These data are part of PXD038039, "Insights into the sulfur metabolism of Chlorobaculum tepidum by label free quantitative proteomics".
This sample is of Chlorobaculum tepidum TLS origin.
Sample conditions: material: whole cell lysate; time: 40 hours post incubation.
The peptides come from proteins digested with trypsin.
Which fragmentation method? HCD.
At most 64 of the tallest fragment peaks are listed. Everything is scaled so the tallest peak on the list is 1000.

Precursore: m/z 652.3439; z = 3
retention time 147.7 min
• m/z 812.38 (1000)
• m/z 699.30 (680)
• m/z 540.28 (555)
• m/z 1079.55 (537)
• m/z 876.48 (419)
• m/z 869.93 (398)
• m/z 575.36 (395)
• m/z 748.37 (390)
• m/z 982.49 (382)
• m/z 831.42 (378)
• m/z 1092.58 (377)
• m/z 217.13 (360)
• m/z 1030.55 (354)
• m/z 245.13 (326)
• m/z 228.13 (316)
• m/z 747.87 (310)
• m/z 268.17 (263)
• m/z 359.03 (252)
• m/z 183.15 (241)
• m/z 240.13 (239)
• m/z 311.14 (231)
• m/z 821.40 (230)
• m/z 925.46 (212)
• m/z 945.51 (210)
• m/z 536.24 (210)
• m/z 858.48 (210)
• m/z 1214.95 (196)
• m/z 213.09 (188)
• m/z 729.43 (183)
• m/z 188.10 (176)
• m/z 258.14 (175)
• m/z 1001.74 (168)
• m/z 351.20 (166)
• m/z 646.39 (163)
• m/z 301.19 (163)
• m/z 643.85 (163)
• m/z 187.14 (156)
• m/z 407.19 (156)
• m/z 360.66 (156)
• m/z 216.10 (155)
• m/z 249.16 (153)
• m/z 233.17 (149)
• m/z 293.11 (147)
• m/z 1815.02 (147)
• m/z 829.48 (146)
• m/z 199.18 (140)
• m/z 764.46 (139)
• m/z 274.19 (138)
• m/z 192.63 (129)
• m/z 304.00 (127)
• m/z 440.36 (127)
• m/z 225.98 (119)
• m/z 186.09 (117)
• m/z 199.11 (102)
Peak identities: y3 (407.19); y4 (536.24); y5 (699.30); y6 (812.38); y7 (925.46); y8 (982.49); y9 (1079.55); y9²⁺ (540.28); b5 (575.36); b6 (646.39); b8 (876.48); b10 (1030.55); y2-H2O (258.14); b2-NH3 (199.11); b7-H2O (729.43); b8-H2O (858.48); b15-H2O²⁺ (831.42); int(PGI) (268.17); int(YE) (293.11)
Sequence: KSFIVATEPGILYEMEK
Estimated confidence: 99%
Monoisotopic mass: 1954.0122 Da
Error: -1.2 ppm
Share of listed intensity explained: 48%
From protein: Quinolinate synthase (nadA, Q8KEW2)
Protein positions: 241-257
Neutral mass: 1954.010 Da